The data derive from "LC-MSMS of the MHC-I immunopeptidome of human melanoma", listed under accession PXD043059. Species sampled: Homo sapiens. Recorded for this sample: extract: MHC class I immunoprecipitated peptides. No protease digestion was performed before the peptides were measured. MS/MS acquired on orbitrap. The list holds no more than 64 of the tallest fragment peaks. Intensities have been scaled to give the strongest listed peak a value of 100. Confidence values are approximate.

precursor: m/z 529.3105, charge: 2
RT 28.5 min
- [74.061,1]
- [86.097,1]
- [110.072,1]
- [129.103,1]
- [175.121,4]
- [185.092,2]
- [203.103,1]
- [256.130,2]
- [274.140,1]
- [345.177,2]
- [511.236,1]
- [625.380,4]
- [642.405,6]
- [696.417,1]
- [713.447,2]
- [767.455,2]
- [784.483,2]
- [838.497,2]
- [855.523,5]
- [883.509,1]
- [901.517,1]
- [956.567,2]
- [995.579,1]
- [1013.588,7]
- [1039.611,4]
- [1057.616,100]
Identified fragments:
175.121	y_1 +R
642.405	y_5
713.447	y_6 +A
784.483	y_7 +A
855.523	y_8 +A
956.567	y_9 +T
203.103	b_2 +TT
274.140	b_3 +A
345.177	b_4 +A
883.509	b_9
625.380	y_5-17
696.417	y_6-17
767.455	y_7-17
838.497	y_8-17
185.092	b_2-18
256.130	b_3-18
74.061	a_1
1057.616	precursor
86.097	Imm-L/I
Peptide: TTAAAPTLRR [99%]
PTMs: none; Molecular formula: C44H80N16O14; Calculated mass: 1056.6040 Da; Error: +2.3 ppm; Explained intensity: 89%; Bond coverage: 6 of 9; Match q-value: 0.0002; Protein's organism: Homo sapiens; Stretches of unproven order: P6-R9